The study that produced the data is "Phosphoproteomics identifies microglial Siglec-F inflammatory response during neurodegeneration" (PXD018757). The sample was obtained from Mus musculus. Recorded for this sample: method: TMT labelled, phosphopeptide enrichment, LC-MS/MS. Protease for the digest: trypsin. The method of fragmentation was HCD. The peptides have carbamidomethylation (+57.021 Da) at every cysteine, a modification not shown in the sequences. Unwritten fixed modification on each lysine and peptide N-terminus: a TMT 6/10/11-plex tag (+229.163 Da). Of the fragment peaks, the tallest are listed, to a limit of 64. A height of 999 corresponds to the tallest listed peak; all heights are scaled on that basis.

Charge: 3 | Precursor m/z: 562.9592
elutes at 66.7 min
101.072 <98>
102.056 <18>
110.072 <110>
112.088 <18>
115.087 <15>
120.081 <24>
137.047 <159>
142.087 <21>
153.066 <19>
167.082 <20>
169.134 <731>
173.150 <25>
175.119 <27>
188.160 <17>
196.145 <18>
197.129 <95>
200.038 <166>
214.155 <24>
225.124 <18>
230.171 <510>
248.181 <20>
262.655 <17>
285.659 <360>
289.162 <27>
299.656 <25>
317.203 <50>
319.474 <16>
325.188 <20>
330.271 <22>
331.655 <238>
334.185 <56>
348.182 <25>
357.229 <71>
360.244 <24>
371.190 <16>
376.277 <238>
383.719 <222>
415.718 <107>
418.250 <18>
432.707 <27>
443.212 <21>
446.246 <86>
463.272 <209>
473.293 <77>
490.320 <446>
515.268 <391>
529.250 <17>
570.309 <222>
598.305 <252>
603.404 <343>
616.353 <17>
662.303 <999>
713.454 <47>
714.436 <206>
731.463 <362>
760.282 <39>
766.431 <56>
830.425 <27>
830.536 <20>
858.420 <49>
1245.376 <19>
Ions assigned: 376.277 -> y1 +K, 490.320 -> y2 +N, 603.404 -> y3 +L, 731.463 -> y4 +Q, 830.536 -> y5 +V, 317.203 -> b1 +S, 446.246 -> b2 +E, 760.282 -> b4 +S(ph)M(ox), 473.293 -> y2-NH3, 713.454 -> y4-H2O, 714.436 -> y4-NH3, 515.268 -> b3-H3PO4, 662.303 -> b4-H3PO4, 858.420 -> b6-H3PO4, 418.250 -> a2, 169.134 -> int PV-CO, 197.129 -> int PV, 325.188 -> int PVQ, 101.072 -> imm Q, 102.056 -> imm E, 230.171 -> cleaved tag
Best hit: SES(ph)M(ox)PVQLNK, firm, 99%
Error: +5.5 ppm
Organism: Mus musculus
Order not fixed by the main ion series: S3-M4